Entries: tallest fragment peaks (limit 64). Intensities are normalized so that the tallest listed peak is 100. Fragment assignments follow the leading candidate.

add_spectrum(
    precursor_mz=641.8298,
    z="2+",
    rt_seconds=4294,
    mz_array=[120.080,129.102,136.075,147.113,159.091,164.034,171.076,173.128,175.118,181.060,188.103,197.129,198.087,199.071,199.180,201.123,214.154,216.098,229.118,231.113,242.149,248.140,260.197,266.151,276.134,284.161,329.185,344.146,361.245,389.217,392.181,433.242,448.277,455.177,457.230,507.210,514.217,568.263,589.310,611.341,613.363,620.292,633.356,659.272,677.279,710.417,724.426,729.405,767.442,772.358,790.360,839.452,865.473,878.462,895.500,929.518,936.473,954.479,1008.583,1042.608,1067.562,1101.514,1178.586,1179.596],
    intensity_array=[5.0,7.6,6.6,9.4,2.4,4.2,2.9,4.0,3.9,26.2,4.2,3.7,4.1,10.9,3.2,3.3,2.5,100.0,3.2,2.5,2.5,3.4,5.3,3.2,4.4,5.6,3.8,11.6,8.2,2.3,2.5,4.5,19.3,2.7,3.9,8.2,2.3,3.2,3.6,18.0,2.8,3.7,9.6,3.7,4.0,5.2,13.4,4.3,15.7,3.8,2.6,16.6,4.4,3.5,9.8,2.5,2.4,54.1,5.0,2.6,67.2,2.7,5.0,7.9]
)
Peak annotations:
147.113 y1 +K
260.197 y2 +I
361.245 y3 +T
448.277 y4 +S
611.341 y5 +Y
724.426 y6 +L
839.452 y7 +D
954.479 y8 +D
1067.562 y9 +I
216.098 b2 +SQ
329.185 b3 +I
129.102 y1-18
936.473 y8-18
1178.586 y10-17
589.310 y10-18(2+)
198.087 b2-18
199.071 b2-17
188.103 a2
201.123 int. ID-28
214.154 int. QI-28
229.118 int. ID
242.149 int. QI
344.146 int. IDD
392.181 int. DLY
457.230 int. IDDL
507.210 int. DDLY
136.075 immonium Y
Peptide: SQIDDLYSTIK (prob. 99%)
Theoretical neutral mass: 1281.6452 Da
Error: -0.2 ppm
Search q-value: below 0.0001
Protein: Long-chain-fatty-acid--CoA ligase 1 (ACSL1, P33121)
Residues: 687-697
Species: Homo sapiens
Stretches of unproven order: S1-Q2

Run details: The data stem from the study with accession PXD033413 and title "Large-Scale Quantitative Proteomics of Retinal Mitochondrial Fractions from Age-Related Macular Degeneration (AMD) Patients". Origin (species): Homo sapiens. Sample conditions: material: retinal pigment epithelium, organelle-enriched fraction; clinical group: no AMD (Minnesota Grading System stage 1). The peptides come from proteins digested with trypsin. Which instrument? Orbitrap Fusion Lumos.